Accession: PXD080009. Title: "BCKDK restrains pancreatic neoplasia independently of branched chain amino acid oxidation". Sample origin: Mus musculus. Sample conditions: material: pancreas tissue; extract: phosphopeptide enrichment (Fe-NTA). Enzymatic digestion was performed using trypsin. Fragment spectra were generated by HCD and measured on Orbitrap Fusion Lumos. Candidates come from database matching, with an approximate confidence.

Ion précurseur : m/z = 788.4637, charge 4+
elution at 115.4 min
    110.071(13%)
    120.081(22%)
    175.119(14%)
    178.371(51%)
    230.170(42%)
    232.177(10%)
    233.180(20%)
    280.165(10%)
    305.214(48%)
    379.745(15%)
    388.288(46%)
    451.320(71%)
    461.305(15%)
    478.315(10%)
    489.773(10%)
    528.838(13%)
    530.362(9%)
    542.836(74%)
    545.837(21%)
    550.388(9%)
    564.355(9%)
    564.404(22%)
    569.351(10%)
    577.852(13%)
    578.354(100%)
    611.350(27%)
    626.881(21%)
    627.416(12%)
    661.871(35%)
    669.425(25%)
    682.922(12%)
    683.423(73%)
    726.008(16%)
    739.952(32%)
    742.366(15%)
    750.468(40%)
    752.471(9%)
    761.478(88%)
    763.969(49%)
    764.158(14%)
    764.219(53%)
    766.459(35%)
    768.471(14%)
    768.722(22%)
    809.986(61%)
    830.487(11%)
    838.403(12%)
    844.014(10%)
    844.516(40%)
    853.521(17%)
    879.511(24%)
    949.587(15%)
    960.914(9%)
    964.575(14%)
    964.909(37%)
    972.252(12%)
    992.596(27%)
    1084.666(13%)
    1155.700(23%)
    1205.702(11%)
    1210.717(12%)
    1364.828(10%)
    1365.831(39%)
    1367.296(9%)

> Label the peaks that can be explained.
578.354 [b5²⁺], 761.478 [y8²⁺], 542.836 [b4²⁺], 683.423 [b7²⁺], 451.320 [y1], 764.219 [p-H3PO4⁴⁺ M+1], 763.969 [p-H3PO4⁴⁺], 305.214 [cleaved tag], 750.468 [y4], 844.516 [y10-H3PO4²⁺], 1365.831 [b7], 766.459 [b9-H3PO4²⁺], 992.596 [y6], 879.511 [y5], 1155.700 [b5], 564.404 [y2], 120.081 [Imm-F], 626.881 [b6²⁺], 949.587 [y12-H3PO4²⁺], 1084.666 [b4], 478.315 [b3²⁺], 569.351 [b5-H2O²⁺], 530.362 [int. PK[TMTpro]], 752.471 [y8-H2O²⁺]

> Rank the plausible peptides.
[TMTpro]-FK[TMTpro]AEAPLPS[Phospho]PK[TMTpro]LEGEIK[TMTpro]
Probability: 99%
Not ruled out: none close

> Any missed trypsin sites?
n = 2; after K2 and K11.

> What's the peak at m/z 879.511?
At m/z 879.511: y5, corresponding to the last 5 residues (EGEIK), charge 1+.